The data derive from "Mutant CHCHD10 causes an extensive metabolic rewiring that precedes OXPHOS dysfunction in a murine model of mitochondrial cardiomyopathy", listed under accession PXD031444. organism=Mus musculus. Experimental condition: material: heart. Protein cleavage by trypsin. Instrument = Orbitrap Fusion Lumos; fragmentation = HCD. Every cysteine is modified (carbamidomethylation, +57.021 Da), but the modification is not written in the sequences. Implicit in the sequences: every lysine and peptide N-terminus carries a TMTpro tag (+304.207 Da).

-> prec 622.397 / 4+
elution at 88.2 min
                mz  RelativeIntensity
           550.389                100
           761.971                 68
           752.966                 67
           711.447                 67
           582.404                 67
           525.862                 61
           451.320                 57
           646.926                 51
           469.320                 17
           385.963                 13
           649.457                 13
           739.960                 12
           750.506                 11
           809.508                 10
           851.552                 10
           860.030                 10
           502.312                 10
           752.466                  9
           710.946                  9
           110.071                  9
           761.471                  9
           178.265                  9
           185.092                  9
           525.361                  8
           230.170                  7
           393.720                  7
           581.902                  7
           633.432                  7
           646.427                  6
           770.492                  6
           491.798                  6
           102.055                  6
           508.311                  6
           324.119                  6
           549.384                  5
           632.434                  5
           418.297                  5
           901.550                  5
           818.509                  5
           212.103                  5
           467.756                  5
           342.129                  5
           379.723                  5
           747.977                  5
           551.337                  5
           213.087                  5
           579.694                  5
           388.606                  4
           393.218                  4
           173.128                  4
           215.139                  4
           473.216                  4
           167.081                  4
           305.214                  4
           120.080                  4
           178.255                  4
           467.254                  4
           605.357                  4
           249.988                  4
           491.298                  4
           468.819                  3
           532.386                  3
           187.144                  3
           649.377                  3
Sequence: KTVIIEETITTVVK - confident
Molecular formula: C95[13C]21H203N19[15N]6O32
Monoisotopic mass: 2485.5553 Da
Matched intensity: 71%
Bonds covered: 11 of 13
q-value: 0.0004
Neutral mass: 2485.559 Da
Matched peaks: 451.320 [y1], 550.389 [y2], 649.457 [y3], 750.506 [y4], 851.552 [y5], 469.320 [b3 2+], 525.862 [b4 2+], 582.404 [b5 2+], 646.926 [b6 2+], 711.447 [b7 2+], 761.971 [b8 2+], 818.509 [b9 2+], 632.434 [y3-NH3], 752.966 [b8-H2O 2+], 809.508 [b9-H2O 2+], 860.030 [b10-H2O 2+], 187.144 [int TI-CO], 215.139 [int TI], 102.055 [immonium E], 305.214 [cleaved tag]